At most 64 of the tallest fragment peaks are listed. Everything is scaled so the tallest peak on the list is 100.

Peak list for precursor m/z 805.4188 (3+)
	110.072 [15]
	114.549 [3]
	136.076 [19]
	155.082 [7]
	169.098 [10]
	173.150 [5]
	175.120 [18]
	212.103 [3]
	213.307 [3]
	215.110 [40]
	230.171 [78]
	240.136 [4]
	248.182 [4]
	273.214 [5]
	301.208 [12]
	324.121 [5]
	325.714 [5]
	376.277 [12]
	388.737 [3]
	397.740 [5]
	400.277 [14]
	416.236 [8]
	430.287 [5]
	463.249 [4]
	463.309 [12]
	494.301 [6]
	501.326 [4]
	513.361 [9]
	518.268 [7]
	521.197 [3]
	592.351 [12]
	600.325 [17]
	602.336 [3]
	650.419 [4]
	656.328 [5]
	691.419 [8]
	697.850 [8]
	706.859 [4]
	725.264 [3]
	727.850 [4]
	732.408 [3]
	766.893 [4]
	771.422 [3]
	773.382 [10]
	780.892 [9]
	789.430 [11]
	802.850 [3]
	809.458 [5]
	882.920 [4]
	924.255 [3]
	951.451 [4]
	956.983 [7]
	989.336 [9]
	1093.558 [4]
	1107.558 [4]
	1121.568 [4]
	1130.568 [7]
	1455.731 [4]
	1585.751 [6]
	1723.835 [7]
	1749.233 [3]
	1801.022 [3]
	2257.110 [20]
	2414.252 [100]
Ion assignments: {"p": 2414.252, "intact tag": 230.171, "Y immonium": 136.076, "b8^2": 600.325, "H immonium": 110.072, "b2": 400.277, "y2": 463.309, "b1": 301.208, "y1": 376.277, "y3": 592.351, "b11^2": 780.892, "b3": 513.361, "y4": 691.419, "b12": 1723.835, "b4^2": 325.714, "a1": 273.214, "b9-17^2": 656.328, "y13^2": 951.451, "b4": 650.419, "b10-17^2": 706.859, "y12^2": 882.920}
Best hit: [TMT6plex]-AVIHYRDDETMYVESK[TMT6plex], very high
Calculated mass: 2413.2353 Da | Neutral mass: 2413.235 Da

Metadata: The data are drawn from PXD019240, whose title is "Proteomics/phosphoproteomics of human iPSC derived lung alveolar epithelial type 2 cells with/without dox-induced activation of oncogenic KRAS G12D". Organism of origin: Homo sapiens. Sample conditions: strain: iPSC line with NKX2-1 GFP and SFTPC tdTomato reporters; material: iPSC-derived alveolar epithelial type 2 cells; genotype: doxycycline-inducible KRAS G12D in AAVS1; extract: whole proteome; tmt mix: doxycycline vs vehicle. The digestion used trypsin. Spectra were acquired on Q Exactive HF-X. Multiply charged fragments may be listed at their singly charged m/z, since the data were charge-deconvoluted.